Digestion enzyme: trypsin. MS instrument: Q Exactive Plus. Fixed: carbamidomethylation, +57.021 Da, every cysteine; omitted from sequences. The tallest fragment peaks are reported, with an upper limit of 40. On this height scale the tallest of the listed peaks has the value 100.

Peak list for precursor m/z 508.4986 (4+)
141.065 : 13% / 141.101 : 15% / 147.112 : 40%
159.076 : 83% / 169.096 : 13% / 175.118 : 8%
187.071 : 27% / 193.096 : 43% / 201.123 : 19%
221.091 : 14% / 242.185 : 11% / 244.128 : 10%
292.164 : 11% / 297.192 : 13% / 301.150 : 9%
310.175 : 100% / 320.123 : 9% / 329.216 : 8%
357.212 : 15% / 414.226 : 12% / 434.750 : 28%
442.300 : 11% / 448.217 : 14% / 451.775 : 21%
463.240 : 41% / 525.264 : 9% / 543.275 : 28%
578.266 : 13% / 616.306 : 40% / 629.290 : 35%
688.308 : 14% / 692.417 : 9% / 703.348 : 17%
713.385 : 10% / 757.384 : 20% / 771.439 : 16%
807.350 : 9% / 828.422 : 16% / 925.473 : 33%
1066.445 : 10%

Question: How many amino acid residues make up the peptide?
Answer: The peptide is 18 residues long.

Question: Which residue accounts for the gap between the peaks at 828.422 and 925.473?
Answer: Between the peaks lies a gap of 97.051, matching proline (P), for which the residue mass is 97.053.

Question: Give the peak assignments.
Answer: 141.101 internal PA-CO, 147.112 y1, 159.076 a2, 169.096 internal PA, 187.071 b2, 193.096 internal GY-CO, 221.091 internal GY, 242.185 internal IK, 244.128 internal KD, 292.164 y2-H2O, 297.192 internal PAK, 310.175 y2, 320.123 internal GFD, 357.212 internal IKD, 448.217 internal KGFD, 463.240 y8 2+, 525.264 b5-H2O, 543.275 b5, 578.266 y10 2+, 616.306 internal PAKGFD, 629.290 y5, 688.308 y12 2+, 713.385 b7, 757.384 y6, 828.422 y7, 925.473 y8

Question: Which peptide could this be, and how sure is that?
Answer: DAIKDIGYDDPAKGFDYK
How sure: confident, 99%
Alternative assignments: none

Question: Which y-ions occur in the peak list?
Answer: y1, y2, y5, y6, y7, y8, y10 and y12.